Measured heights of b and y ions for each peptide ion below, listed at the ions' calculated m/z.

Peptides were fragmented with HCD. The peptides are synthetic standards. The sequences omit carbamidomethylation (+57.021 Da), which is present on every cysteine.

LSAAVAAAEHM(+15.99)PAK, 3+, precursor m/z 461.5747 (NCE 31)
147.113	45	y(1)
201.123	80	b(2)
218.150	8	y(2)
272.160	10	b(3)
300.152	5	y(5)^2
315.203	57	y(3)
343.198	8	b(4)
364.673	2	y(6)^2
400.192	16	y(7)^2
435.711	47	y(8)^2
442.266	2	b(5)
462.238	37	y(4)
471.229	100	y(9)^2
520.763	66	y(10)^2
556.282	45	y(11)^2
591.800	43	y(12)^2
599.297	35	y(5)
635.316	54	y(13)^2
728.340	30	y(6)
799.377	58	y(7)
870.414	69	y(8)
941.451	80	y(9)
1040.519	11	y(10)
1111.556	4	y(11)

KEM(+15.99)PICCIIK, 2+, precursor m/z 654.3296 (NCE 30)
147.113	36	y(1)
258.145	7	b(2)
260.197	29	y(2)
308.162	3	b(5)^2
373.281	1	y(3)
388.177	3	b(6)^2
405.180	23	b(3)
452.243	11	y(7)^2
468.193	7	b(7)^2
524.735	2	b(8)^2
525.761	14	y(8)^2
533.312	5	y(4)
590.282	2	y(9)^2
615.317	15	b(5)
693.342	22	y(5)
775.348	12	b(6)
806.426	6	y(6)
903.479	100	y(7)
935.378	22	b(7)
1048.462	35	b(8)
1050.514	25	y(8)
1161.547	17	b(9)
1179.557	21	y(9)

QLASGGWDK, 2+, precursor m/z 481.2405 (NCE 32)
147.113	21	y(1)
242.150	10	b(2)
262.140	32	y(2)
313.187	5	b(3)
325.151	5	y(6)^2
360.669	3	y(7)^2
448.219	10	y(3)
505.241	16	y(4)
562.262	59	y(5)
649.294	80	y(6)
720.331	100	y(7)
833.415	11	y(8)

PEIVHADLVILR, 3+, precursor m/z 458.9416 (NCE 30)
175.119	18	y(1)
227.103	26	b(2)
288.203	14	y(2)
288.661	61	b(5)^2
324.179	12	b(6)^2
340.187	26	b(3)
381.693	100	b(7)^2
401.287	54	y(3)
438.235	14	b(8)^2
439.255	25	b(4)
468.785	81	y(8)^2
500.355	48	y(4)
518.319	24	y(9)^2
574.861	16	y(10)^2
576.314	10	b(5)
613.440	39	y(5)
639.382	41	y(11)^2
728.466	56	y(6)
762.378	10	b(7)
799.504	53	y(7)
936.562	23	y(8)

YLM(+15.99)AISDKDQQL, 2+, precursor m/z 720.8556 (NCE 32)
132.102	6	y(1)
260.160	14	y(2)
277.155	53	b(2)
388.219	4	y(3)
424.190	90	b(3)
495.227	74	b(4)
503.246	3	y(4)
527.250	2	b(9)^2
582.782	4	y(10)^2
591.279	17	b(10)^2
608.311	14	b(5)
631.341	21	y(5)
639.324	2	y(11)^2
655.308	2	b(11)^2
695.343	5	b(6)
746.368	24	y(6)
810.370	2	b(7)
833.400	100	y(7)
938.465	1	b(8)
946.484	37	y(8)
1017.521	45	y(9)
1053.492	7	b(9)
1164.557	23	y(10)
1181.551	11	b(10)
1277.641	1	y(11)
1309.609	2	b(11)

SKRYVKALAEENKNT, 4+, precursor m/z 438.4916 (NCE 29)
120.066	56	y(1)
186.621	3	b(3)^2
216.134	3	b(2)
234.108	10	y(2)
238.627	2	y(4)^2
268.153	1	b(4)^2
278.505	2	b(7)^3
303.148	2	y(5)^2
316.199	17	b(8)^3
317.687	7	b(5)^2
339.878	24	b(9)^3
362.203	31	y(3)
372.235	5	b(3)
381.735	40	b(6)^2
382.893	39	b(10)^3
417.253	73	b(7)^2
425.907	10	b(11)^3
463.921	2	b(12)^3
473.795	79	b(8)^2
476.246	47	y(4)
506.619	4	b(13)^3
509.314	100	b(9)^2
512.611	2	y(13)^3
535.299	6	b(4)
544.634	15	b(14)^3
559.296	2	y(10)^2
573.835	59	b(10)^2
605.289	18	y(5)
634.367	16	b(5)
638.356	12	b(11)^2
695.378	10	b(12)^2
734.332	5	y(6)
759.425	13	b(13)^2
762.462	10	b(6)
833.499	11	b(7)
946.583	4	b(8)

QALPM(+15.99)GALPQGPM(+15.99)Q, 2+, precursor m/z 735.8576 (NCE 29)
147.076	20	y(1)
200.103	12	b(2)
294.112	10	y(2)
313.187	27	b(3)
391.165	38	y(3)
448.186	46	y(4)
557.275	4	b(5)
576.245	4	y(5)
614.297	7	b(6)
673.297	100	y(6)
685.334	21	b(7)
786.381	15	y(7)
798.418	30	b(8)
895.471	2	b(9)
1023.529	8	b(10)
1080.551	6	b(11)
1158.528	9	y(11)
1324.639	1	b(13)

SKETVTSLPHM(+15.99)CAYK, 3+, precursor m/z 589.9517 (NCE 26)
147.113	12	y(1)
173.092	2	b(3)^2
216.134	47	b(2)
310.176	4	y(2)
345.177	18	b(3)
461.699	45	y(7)^2
518.241	5	y(8)^2
540.788	3	b(10)^2
545.293	9	b(5)
561.757	8	y(9)^2
612.281	27	y(10)^2
646.341	4	b(6)
661.815	19	y(11)^2
688.279	4	y(5)
694.321	5	b(12)^2
712.339	32	y(12)^2
733.373	9	b(7)
776.860	100	y(13)^2
811.371	3	b(14)^2
825.338	8	y(6)
846.457	10	b(8)
922.391	60	y(7)
1035.475	4	y(8)
1122.507	5	y(9)
1223.555	4	y(10)

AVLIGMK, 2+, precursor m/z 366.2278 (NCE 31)
147.113	46	y(1)
171.113	47	b(2)
278.153	22	y(2)
284.197	54	b(3)
335.175	100	y(3)
448.259	49	y(4)
561.343	95	y(5)
660.411	8	y(6)

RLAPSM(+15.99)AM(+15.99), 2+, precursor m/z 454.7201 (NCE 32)
166.053	100	y(1)
237.090	69	y(2)
270.192	7	b(2)
341.230	55	b(3)
438.282	8	b(4)
525.314	34	b(5)
568.211	13	y(5)
672.350	58	b(6)
743.387	29	b(7)

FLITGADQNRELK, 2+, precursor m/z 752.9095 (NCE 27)
147.113	15	y(1)
260.197	24	y(2)
261.160	92	b(2)
374.244	20	b(3)
389.239	2	y(3)
475.292	13	b(4)
515.767	8	y(9)^2
545.341	2	y(4)
566.291	62	y(10)^2
603.350	4	b(6)
622.833	100	y(11)^2
659.383	6	y(5)
679.375	19	y(12)^2
718.377	13	b(7)
787.442	38	y(6)
902.469	20	y(7)
973.506	19	y(8)
1030.528	60	y(9)
1116.580	4	b(10)
1131.575	94	y(10)
1244.659	32	y(11)
1245.622	32	b(11)
1358.706	15	b(12)

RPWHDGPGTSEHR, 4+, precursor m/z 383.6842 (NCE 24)
156.593	26	y(2)^2
175.119	30	y(1)
254.161	35	b(2)
261.796	4	y(7)^3
264.630	35	y(4)^2
289.153	30	b(4)^2
312.178	91	y(2)
315.154	9	y(5)^2
346.667	52	b(5)^2
364.832	9	y(10)^3
375.178	96	b(6)^2
392.191	52	y(7)^2
420.702	43	y(8)^2
423.704	9	b(7)^2
440.240	13	b(3)
441.220	52	y(3)
452.215	96	b(8)^2
453.206	17	b(12)^3
459.209	4	y(12)^3
478.215	26	y(9)^2
502.738	13	b(9)^2
528.253	100	y(4)
546.255	9	b(10)^2
546.745	17	y(10)^2
577.299	9	b(4)
629.300	13	y(5)
686.322	30	y(6)
692.326	9	b(5)
749.348	17	b(6)